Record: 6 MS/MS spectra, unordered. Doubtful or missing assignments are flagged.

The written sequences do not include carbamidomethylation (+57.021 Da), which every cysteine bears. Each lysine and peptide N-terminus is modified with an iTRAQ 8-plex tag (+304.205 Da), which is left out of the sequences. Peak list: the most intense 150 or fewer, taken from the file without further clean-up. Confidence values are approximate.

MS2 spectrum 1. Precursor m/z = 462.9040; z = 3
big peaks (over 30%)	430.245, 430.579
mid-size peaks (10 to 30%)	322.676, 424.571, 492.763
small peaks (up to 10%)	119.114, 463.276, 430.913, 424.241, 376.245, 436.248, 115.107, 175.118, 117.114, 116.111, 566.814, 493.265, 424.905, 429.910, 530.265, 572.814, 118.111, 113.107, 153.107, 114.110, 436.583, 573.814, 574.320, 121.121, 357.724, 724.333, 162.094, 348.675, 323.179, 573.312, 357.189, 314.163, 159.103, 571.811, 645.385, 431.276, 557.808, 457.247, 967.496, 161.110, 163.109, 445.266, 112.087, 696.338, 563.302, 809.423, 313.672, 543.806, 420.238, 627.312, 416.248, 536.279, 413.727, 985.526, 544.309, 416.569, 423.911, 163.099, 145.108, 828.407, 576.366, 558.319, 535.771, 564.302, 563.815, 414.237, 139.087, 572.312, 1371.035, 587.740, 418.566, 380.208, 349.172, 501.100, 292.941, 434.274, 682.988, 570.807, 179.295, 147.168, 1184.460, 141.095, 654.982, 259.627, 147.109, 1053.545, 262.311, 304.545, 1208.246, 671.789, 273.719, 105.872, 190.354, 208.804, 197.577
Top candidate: ASLS[Phospho]PSRER [high, 99%]
Theoretical neutral mass: 1385.6971 Da | Precursor error: -5.0 ppm | Intensity explained: 62% | Observed mass: 1385.690 Da
Fragment matches:
ion	m/z
y1	175.118
y5^2	322.676
b1	376.245
b3	576.366
y4-17	530.265
y5-17	627.312
y5-18^2	313.672
y5-17^2	314.163
y6-98^2	357.189
y7-98^2	413.727
b2-18	445.266
b4-98	645.385
b8-98^2	557.808
precursor-98^3	430.245
precursor-17^3	457.247
immonium R-17	112.087
tag reporter	113.107
tag reporter	114.110
tag reporter	115.107
tag reporter	116.111
tag reporter	117.114
tag reporter	118.111
tag reporter	119.114
tag reporter	121.121
y5^2 isotope	323.179
precursor-98^3 isotope	430.579
precursor-98^3 2nd isotope	430.913
b8-98^2 isotope	558.319

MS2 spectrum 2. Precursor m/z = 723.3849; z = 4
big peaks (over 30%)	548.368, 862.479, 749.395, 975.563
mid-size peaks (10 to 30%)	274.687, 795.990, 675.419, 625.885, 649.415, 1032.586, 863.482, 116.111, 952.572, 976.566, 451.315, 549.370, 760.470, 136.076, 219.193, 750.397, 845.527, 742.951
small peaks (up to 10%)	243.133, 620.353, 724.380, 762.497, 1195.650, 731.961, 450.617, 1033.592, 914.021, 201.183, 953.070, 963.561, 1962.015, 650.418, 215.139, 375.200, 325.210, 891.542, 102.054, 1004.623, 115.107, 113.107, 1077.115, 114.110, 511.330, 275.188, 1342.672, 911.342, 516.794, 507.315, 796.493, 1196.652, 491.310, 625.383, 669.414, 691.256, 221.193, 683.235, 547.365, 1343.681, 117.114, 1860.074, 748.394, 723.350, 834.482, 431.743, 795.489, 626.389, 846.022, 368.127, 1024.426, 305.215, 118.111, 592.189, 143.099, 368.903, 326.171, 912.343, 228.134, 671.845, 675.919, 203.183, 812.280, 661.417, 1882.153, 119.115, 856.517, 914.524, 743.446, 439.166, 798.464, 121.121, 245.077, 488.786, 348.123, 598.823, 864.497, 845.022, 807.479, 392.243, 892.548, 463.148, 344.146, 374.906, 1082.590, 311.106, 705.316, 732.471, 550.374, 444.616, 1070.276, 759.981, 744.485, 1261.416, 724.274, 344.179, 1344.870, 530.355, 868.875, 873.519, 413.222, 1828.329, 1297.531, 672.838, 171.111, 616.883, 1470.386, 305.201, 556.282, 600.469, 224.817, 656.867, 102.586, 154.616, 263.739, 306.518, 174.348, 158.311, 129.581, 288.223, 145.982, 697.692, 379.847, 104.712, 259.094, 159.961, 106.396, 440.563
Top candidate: SVEELIGYM[Oxidation]AEDEVIEITPK as its M+1 isotope [high, 99%]
Theoretical neutral mass: 2888.5190 Da | Intensity explained: 58% | Observed mass: 2889.510 Da (M+1 peak)
Fragment matches:
ion	m/z
y1	451.315
y2	548.368
y2^2	274.687
y3	649.415
y3^2	325.210
y4	762.497
y5	891.542
y6	1004.623
b1	392.243
b2	491.310
b3	620.353
b4	749.395
b5	862.479
b6	975.563
b7	1032.586
b8	1195.650
b9	1342.672
y2-18	530.355
y4-18	744.485
y5-18	873.519
a5	834.482
int IG	171.111
int IT	215.139
int EL	243.133
int ED	245.077
int EE	259.094
int YM[Oxidation]	311.106
int EIT-18	326.171
int DEV	344.146
int EIT	344.179
int M[Oxidation]AE	348.123
int GYM[Oxidation]	368.127
int GYM[Oxidation]A	439.166
int M[Oxidation]AED	463.148
immonium E	102.054
immonium Y	136.076
intact tag	305.215
tag reporter	113.107
tag reporter	114.110
tag reporter	115.107
tag reporter	116.111
tag reporter	117.114
tag reporter	118.111
tag reporter	119.115
tag reporter	121.121
y2^2 isotope	275.188
y2 isotope	549.370
y2 2nd isotope	550.374
y3 isotope	650.418
b4 isotope	750.397
b5 isotope	863.482
b5 2nd isotope	864.497
y5 isotope	892.548
b6 isotope	976.566
b7 isotope	1033.592
b8 isotope	1196.652
b9 isotope	1343.681

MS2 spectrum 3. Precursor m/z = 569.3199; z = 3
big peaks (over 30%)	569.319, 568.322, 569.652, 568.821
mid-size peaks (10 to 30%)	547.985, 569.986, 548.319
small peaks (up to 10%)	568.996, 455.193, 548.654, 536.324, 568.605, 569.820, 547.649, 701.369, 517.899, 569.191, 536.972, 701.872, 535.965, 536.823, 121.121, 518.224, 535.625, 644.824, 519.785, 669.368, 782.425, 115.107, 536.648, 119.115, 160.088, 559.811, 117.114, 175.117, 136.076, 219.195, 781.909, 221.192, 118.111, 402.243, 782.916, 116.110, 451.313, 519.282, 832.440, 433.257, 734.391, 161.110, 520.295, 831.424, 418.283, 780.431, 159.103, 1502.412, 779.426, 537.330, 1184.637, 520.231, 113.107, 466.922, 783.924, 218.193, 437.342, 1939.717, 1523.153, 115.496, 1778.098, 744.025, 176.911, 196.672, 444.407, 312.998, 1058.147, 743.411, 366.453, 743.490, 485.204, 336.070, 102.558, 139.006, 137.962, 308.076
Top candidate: no reliable match
Observed mass: 1704.938 Da

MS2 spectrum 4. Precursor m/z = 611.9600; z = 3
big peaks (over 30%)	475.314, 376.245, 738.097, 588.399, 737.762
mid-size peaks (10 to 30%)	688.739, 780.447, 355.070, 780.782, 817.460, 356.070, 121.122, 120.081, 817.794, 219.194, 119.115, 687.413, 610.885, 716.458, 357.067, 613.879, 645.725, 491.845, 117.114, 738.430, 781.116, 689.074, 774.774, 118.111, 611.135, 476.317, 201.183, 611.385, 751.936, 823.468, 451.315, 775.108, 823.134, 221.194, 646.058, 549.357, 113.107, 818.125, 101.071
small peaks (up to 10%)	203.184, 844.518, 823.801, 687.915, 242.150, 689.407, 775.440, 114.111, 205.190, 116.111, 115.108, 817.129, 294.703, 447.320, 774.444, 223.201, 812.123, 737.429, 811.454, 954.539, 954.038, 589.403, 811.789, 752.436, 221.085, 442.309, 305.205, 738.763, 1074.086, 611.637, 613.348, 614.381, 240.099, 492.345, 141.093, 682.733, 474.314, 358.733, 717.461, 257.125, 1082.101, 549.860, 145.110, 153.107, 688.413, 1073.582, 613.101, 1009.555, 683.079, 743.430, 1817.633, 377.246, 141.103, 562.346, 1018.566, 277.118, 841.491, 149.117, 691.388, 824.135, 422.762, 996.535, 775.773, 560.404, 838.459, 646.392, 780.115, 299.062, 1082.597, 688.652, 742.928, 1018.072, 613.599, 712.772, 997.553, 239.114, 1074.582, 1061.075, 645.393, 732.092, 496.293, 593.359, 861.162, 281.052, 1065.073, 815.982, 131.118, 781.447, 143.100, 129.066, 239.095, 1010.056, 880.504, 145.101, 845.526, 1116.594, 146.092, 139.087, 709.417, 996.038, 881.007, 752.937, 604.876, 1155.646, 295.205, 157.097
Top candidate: unidentified
Observed mass: 1832.858 Da

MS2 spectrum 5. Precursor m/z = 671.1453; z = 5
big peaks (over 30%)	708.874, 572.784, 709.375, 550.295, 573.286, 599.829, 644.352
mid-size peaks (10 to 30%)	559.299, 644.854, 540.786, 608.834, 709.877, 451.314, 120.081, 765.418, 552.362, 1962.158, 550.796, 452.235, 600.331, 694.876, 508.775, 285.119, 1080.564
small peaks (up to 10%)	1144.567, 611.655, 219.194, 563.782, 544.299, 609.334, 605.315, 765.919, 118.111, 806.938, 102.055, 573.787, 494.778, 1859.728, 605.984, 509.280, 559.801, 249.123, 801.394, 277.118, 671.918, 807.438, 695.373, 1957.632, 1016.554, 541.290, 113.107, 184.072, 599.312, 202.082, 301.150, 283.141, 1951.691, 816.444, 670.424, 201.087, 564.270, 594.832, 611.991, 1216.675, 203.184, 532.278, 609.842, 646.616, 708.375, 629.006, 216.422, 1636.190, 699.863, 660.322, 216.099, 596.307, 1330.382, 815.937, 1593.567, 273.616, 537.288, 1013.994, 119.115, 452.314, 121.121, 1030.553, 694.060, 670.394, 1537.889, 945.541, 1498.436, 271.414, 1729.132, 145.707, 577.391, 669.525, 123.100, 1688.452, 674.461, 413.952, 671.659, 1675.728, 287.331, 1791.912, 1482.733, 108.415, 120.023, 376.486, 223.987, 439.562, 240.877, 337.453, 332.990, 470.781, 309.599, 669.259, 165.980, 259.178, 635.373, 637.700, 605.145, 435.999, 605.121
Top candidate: unassigned
Observed mass: 3350.690 Da

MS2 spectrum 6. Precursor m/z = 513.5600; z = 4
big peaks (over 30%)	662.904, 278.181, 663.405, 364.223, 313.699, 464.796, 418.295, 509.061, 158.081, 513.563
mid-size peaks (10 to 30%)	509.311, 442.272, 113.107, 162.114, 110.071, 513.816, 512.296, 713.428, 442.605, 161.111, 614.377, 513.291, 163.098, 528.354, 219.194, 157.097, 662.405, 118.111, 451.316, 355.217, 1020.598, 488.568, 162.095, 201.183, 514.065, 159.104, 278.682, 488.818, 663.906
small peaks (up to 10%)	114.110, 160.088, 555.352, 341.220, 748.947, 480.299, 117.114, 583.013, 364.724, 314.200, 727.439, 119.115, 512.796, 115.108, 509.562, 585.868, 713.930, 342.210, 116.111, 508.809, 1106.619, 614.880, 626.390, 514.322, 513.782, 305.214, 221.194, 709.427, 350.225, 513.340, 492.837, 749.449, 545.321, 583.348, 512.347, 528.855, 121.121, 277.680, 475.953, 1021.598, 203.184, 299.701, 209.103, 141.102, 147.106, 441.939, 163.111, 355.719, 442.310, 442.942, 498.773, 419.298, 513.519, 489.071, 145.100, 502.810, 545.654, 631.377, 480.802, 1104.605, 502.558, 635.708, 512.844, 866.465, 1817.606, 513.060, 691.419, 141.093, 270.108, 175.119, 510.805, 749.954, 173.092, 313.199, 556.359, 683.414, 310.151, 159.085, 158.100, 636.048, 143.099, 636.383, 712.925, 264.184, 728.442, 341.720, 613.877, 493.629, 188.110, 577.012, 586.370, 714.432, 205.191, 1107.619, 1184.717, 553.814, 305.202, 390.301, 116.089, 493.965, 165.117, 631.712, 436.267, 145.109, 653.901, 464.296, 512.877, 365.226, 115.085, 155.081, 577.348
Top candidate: IHATPGDATKK [high, 99%]
Theoretical neutral mass: 2050.2303 Da | Precursor error: -9.4 ppm | Intensity explained: 63% | Observed mass: 2050.211 Da
Fragment matches:
ion	m/z
y1	451.316
y2^2	442.310
y3^2	492.837
y4^2	528.354
y5^2	585.868
y6^2	614.377
y7^2	662.904
y7^3	442.272
y8^2	713.428
y8^3	475.953
y9^2	748.947
y10^3	545.321
b1	418.295
b2	555.352
b2^2	278.181
b3	626.390
b3^2	313.699
b4	727.439
b4^2	364.223
b7^2	498.773
y7-18^2	653.901
b4-18	709.427
b4-18^2	355.217
a1	390.301
precursor-18^4	509.061
precursor-17^4	509.311
precursor^4	513.563
int PG	155.081
int AT	173.092
int HA	209.103
int PGD	270.108
int HAT	310.151
immonium H	110.071
intact tag	305.214
tag reporter	113.107
tag reporter	114.110
tag reporter	115.108
tag reporter	116.111
tag reporter	117.114
tag reporter	118.111
tag reporter	119.115
tag reporter	121.121
b2^2 isotope	278.682
b3^2 isotope	314.200
b4-18^2 isotope	355.719
b4^2 isotope	364.724
b4^2 2nd isotope	365.226
b1 isotope	419.298
y7^3 isotope	442.605
y7^3 2nd isotope	442.942
precursor-17^4 isotope	509.562
precursor^4 isotope	513.816
precursor^4 2nd isotope	514.065
precursor^4 3rd isotope	514.322
y4^2 isotope	528.855
y10^3 isotope	545.654
b2 isotope	556.359
y5^2 isotope	586.370
y6^2 isotope	614.880
y7^2 isotope	663.405
y7^2 2nd isotope	663.906
y8^2 isotope	713.930
y8^2 2nd isotope	714.432
b4 isotope	728.442
y9^2 isotope	749.449
y9^2 2nd isotope	749.954

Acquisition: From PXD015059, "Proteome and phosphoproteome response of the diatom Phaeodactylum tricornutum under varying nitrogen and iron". Sample source (organism): Phaeodactylum tricornutum. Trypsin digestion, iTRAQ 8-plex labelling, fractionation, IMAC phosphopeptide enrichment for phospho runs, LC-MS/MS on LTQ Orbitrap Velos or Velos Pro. Recorded on LTQ Orbitrap Velos.